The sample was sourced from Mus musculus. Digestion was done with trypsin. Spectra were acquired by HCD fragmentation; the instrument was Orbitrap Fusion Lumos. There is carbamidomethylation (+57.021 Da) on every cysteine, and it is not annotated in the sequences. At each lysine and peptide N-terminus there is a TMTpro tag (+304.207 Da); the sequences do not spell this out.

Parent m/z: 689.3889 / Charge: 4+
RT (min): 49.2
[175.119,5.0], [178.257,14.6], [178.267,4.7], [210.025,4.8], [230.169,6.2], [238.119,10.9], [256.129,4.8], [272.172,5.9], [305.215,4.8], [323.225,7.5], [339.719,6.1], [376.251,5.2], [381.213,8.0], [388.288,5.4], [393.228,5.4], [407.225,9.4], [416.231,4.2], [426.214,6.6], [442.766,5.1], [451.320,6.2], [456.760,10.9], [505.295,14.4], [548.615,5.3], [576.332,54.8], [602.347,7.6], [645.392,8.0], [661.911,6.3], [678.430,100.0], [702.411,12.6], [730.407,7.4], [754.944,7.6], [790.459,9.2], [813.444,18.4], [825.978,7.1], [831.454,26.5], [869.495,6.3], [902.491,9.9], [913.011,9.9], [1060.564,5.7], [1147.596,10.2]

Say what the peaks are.
175.12	y1
272.17	y2
678.43	y6
339.72	y6^2
661.91	y9^2
754.94	y11^2
790.46	y12^2
825.98	y13^2
869.50	y14^2
913.01	y15^2
376.25	b1
505.30	b2
576.33	b3
730.41	b5
831.45	b6
813.44	b6-H2O
702.41	a5
238.12	int. PGT-H2O
256.13	int. PGT
645.39	int. PKD
305.22	whole tag

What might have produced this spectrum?
AEAPGTVSSAAEGPKDPPVLPR (very high, 99%)